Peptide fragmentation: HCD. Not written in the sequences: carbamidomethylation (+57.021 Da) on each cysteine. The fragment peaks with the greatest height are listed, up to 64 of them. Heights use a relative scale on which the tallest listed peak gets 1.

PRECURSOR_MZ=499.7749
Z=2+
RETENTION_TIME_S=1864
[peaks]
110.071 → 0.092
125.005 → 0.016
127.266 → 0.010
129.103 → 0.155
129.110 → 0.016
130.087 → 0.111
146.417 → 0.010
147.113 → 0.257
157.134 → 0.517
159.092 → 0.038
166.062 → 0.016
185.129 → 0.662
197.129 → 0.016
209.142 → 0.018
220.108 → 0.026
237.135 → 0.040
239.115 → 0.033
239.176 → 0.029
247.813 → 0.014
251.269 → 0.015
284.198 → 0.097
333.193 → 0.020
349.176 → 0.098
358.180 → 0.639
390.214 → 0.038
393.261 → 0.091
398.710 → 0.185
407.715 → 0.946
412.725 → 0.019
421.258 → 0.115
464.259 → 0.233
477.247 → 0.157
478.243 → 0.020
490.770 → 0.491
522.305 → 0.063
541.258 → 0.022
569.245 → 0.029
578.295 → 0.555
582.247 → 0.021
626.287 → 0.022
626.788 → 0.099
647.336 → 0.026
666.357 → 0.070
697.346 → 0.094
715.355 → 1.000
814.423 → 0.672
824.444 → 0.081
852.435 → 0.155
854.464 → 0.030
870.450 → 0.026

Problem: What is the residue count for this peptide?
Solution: The peptide has 9 residues.

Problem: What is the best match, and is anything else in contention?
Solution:
1) ALVHTSGWK [99%]

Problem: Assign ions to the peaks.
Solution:
* 110.071 = immonium H
* 129.103 = y1-H2O
* 130.087 = y1-NH3
* 147.113 = y1
* 157.134 = a2
* 159.092 = immonium W
* 185.129 = b2
* 209.142 = VH-CO internal
* 237.135 = VH internal
* 239.115 = HT internal
* 284.198 = b3
* 333.193 = y2
* 349.176 = y6-H2O^2
* 358.180 = y6^2
* 390.214 = y3
* 393.261 = a4
* 398.710 = y7-H2O^2
* 407.715 = y7^2
* 421.258 = b4
* 464.259 = y8^2
* 477.247 = y4
* 490.770 = precursor-H2O^2
* 522.305 = b5
* 578.295 = y5
* 666.357 = b7
* 697.346 = y6-H2O
* 715.355 = y6
* 814.423 = y7
* 824.444 = a8
* 852.435 = b8